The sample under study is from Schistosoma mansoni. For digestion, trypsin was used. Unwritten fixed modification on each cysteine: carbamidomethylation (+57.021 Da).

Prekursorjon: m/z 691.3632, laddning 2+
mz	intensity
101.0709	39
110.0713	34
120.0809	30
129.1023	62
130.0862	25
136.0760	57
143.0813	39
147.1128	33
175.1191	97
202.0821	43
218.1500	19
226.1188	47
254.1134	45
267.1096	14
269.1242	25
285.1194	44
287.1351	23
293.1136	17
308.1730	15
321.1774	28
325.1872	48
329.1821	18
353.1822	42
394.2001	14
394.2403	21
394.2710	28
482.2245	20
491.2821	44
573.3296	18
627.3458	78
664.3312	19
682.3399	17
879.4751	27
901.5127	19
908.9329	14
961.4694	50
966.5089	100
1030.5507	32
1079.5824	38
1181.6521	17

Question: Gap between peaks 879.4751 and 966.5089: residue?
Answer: For a gap of 87.0338, the match is serine (S), with residue mass 87.0320.

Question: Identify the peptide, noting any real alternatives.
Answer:
1. NSTLSSTSIGLSSK (99%)

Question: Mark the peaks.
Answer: [(129.1023, "y_1-18"), (130.0862, "y_1-17"), (147.1128, "y_1"), (202.0821, "b_2"), (285.1194, "b_3-18"), (321.1774, "y_3"), (491.2821, "y_5"), (879.4751, "y_9"), (966.5089, "y_10")]

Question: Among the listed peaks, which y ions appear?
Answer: y1, y3, y5, y9 and y10.

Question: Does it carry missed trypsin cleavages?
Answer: No, none.

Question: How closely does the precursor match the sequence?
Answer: Computed m/z 691.3621, giving +1.6 ppm error.